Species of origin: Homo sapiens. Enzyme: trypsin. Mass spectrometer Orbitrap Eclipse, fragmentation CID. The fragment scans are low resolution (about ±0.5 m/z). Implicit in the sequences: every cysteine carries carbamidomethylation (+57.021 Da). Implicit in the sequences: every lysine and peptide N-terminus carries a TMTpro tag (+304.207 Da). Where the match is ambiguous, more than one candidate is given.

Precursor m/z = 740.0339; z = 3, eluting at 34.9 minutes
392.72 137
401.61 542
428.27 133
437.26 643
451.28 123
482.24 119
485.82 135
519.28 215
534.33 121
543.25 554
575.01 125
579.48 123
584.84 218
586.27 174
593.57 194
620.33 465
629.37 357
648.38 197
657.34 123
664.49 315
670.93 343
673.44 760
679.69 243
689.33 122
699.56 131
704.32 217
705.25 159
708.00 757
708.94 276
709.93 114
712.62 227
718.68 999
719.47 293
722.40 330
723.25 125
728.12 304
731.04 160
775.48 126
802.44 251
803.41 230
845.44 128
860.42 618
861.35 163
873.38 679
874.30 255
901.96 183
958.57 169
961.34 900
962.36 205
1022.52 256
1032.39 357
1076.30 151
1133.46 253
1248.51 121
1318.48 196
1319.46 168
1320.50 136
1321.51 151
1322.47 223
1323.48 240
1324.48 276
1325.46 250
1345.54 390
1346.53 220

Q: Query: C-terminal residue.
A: The residue is arginine (R).

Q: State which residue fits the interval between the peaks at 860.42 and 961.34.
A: Between the peaks lies a gap of 100.92, matching threonine (T), for which the residue mass is 101.05.

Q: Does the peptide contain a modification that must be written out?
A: No, there is none to report.

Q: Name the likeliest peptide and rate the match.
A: GSHTDAPDTATGNCLLQR - 0.99

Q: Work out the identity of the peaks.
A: 689.33 = y5 | 860.42 = y7 +GN | 961.34 = y8 +T | 1032.39 = y9 +A | 1133.46 = y10 +T | 1248.51 = y11 +D | 1345.54 = y12 +P | 673.44 = y12++ | 586.27 = b3 +GSH | 802.44 = b5 +TD | 401.61 = b5++ | 873.38 = b6 +A | 437.26 = b6++ | 485.82 = b7++ +P | 543.25 = b8++ +D | 593.57 = b9++ +T | 629.37 = b10++ +A | 679.69 = b11++ +T | 845.44 = b14++ +GNC | 901.96 = b15++ +L | 958.57 = b16++ +L | 1022.52 = b17++ +Q | 620.33 = b10-H2O++ | 670.93 = b11-H2O++ | 861.35 = y7 isotope | 874.30 = b6 isotope | 962.36 = y8 isotope | 1346.53 = y12 isotope

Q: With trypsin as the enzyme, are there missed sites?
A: No site was missed.

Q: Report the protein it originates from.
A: Rabankyrin-5 (ANKFY1, Q9P2R3), residues 447 to 464.

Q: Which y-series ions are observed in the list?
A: y5, y7, y8, y9, y10, y11 and y12.